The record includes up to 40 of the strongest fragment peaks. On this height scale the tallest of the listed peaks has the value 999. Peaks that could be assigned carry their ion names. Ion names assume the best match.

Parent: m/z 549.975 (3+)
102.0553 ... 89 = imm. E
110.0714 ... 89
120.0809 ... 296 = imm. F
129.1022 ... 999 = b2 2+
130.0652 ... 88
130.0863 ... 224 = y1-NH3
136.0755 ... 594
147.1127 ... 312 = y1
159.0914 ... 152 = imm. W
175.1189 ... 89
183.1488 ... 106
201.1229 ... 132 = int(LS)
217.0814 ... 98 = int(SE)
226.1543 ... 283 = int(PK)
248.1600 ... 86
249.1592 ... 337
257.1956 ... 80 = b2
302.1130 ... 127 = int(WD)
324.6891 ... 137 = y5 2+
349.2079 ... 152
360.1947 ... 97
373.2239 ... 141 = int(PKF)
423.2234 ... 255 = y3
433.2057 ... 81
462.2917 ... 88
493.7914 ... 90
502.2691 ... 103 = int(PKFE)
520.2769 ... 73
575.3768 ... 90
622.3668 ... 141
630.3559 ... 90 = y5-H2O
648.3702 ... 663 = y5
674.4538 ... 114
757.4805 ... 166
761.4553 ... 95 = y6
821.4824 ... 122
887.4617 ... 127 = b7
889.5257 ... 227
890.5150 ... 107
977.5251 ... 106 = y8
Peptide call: KKWDLSELPKFEK
Assignment confidence: 99%
PTMs: none
Elemental formula: C78H122N18O21
Calculated mass: 1646.9032 Da
Explained intensity: 61%
Bond coverage: 6 of 12
Source protein: Probable ATP-dependent RNA helicase DDX17 (DDX17, Q92841)
Residues: 120-132
Organism: Homo sapiens
Observed mass: 1646.903 Da
Order not fixed by the main ion series: W3-L5, S6-E7, P9-K10, F11-E12

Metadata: The sample derives from Homo sapiens. The digestion used trypsin. Frag. method: HCD.